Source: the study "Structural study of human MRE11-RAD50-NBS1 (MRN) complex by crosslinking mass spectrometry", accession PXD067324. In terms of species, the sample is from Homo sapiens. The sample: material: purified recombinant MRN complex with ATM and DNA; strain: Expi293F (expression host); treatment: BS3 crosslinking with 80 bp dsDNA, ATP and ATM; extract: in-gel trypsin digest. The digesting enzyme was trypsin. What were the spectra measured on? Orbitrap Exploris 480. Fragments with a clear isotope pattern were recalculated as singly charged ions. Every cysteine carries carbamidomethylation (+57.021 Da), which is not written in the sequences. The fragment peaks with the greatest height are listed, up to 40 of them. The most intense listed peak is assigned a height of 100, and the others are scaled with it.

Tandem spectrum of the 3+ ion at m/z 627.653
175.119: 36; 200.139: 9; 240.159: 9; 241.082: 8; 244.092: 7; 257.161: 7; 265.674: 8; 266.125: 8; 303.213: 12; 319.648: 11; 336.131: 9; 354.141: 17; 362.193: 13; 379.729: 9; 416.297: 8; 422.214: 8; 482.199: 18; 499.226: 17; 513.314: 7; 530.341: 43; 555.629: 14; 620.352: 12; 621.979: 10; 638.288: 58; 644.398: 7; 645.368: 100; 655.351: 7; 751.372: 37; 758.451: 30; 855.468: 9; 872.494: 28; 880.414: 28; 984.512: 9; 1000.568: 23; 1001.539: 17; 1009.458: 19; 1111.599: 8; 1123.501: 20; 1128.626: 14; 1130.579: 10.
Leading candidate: SEHQK[+27.9949]LEENIDNIKR [0.90]
Modifications: formylation on K5
Theoretical neutral mass: 1879.9388 Da
Share of listed intensity explained: 84%
Bond coverage: 13 of 14
Protein's organism: Homo sapiens
Annotation: 645.368 -> y5+, 638.288 -> b5+, 530.341 -> y4+, 751.372 -> b6+, 175.119 -> y1+, 758.451 -> y6+, 880.414 -> b7+, 872.494 -> y7+, 1123.501 -> b9+, 1009.458 -> b8+, 482.199 -> b4+, 354.141 -> b3+, 1001.539 -> y8+, 555.629 -> y13+++, 303.213 -> y2+, 319.648 -> b5++, 1130.579 -> y9+, 621.979 -> precursor-NH3+++, 855.468 -> y7-NH3+, 200.139 -> y3-NH3++, 336.131 -> b3-H2O+, 984.512 -> y8-NH3+, 379.729 -> y6++, 416.297 -> y3+, 265.674 -> y4++, 266.125 -> internal-HQ, 422.214 -> internal-HQK[+27.9949], 513.314 -> y4-NH3+, 257.161 -> y4-NH3++, 244.092 -> internal-EN